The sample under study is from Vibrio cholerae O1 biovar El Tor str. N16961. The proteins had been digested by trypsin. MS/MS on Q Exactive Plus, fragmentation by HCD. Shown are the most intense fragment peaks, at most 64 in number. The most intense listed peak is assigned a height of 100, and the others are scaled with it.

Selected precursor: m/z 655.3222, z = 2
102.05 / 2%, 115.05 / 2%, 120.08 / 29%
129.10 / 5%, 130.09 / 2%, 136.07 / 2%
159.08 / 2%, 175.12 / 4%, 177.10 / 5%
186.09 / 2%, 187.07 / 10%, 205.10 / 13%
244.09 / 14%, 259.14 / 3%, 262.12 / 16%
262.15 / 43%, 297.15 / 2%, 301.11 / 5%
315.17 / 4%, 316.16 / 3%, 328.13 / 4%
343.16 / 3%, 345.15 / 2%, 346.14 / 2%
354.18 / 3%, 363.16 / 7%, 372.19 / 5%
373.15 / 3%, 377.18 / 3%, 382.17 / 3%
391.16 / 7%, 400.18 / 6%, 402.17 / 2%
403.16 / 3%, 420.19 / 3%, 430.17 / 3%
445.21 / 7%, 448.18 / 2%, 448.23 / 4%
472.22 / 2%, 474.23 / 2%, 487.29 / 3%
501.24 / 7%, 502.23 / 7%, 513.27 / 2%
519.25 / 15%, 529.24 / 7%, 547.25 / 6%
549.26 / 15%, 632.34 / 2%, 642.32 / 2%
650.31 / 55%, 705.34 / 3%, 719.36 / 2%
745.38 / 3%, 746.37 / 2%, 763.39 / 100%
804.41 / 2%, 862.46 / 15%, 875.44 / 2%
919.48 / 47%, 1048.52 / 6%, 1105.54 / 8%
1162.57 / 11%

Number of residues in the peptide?
Its length is 13 residues.

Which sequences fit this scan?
{"FGGEGVITTADSR": "99%"}

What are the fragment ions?
102.05 imm. E, 115.05 internal-GG, 120.08 imm. F, 159.08 internal-GE-CO, 175.12 y1, 177.10 a2, 187.07 internal-GE, 205.10 b2, 244.09 internal-GGE, 262.12 b3, 262.15 y2, 301.11 internal-GGEG, 343.16 internal-GEGV, 363.16 a4, 373.15 b4-H2O, 377.18 y3, 391.16 b4, 430.17 b5-H2O, 519.25 a6, 529.24 b6-H2O, 547.25 b6, 549.26 y5, 642.32 b7-H2O, 650.31 y6, 745.38 y7-H2O, 763.39 y7, 862.46 y8, 919.48 y9, 1048.52 y10, 1105.54 y11, 1162.57 y12